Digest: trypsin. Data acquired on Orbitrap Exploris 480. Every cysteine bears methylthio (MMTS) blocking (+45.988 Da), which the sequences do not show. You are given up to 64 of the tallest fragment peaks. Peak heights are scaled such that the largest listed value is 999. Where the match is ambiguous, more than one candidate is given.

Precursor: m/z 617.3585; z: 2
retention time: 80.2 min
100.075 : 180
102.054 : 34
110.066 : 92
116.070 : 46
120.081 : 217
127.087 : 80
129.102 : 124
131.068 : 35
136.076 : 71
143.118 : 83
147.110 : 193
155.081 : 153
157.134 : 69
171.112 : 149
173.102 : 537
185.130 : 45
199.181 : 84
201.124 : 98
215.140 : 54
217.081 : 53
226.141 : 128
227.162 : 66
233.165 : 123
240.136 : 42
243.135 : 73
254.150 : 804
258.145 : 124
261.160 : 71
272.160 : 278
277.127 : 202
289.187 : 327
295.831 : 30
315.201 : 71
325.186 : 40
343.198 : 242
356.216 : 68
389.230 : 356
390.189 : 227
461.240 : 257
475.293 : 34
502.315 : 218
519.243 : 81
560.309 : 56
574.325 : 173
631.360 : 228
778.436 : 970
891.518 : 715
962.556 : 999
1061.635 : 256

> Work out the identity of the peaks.
y1 = 147.11, y4 = 502.32, y5 = 631.36, y6 = 778.44, y7 = 891.52, y8 = 962.56, y9 = 1061.64, b3 = 272.16, b4 = 343.20, y1-H2O = 129.10, y2-H2O = 258.15, b2-H2O = 155.08, b3-H2O = 254.15, b4-H2O = 325.19, a4 = 315.20, internal VA-CO = 143.12, internal AI-CO = 157.13, internal VA = 171.11, internal AI = 185.13, internal TV = 201.12, internal EI-CO = 215.14, internal IF-CO = 233.17, internal EI = 243.14, internal IF = 261.16, internal EIL = 356.22, internal AIFE = 461.24, E immonium = 102.05, F immonium = 120.08

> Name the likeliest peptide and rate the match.
ATVAIFEILEK
Estimated probability: 0.99

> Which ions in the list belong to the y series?
y1, y4, y5, y6, y7, y8 and y9.

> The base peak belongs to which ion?
The signal at m/z 962.556 corresponds to y8, namely the last 8 residues (AIFEILEK), charge 1+.

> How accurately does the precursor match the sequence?
Error +0.7 ppm vs. calculated m/z 617.3581.

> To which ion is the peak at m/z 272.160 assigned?
m/z 272.160 is assigned as b3, that is, the first 3 residues (ATV), charge 1+.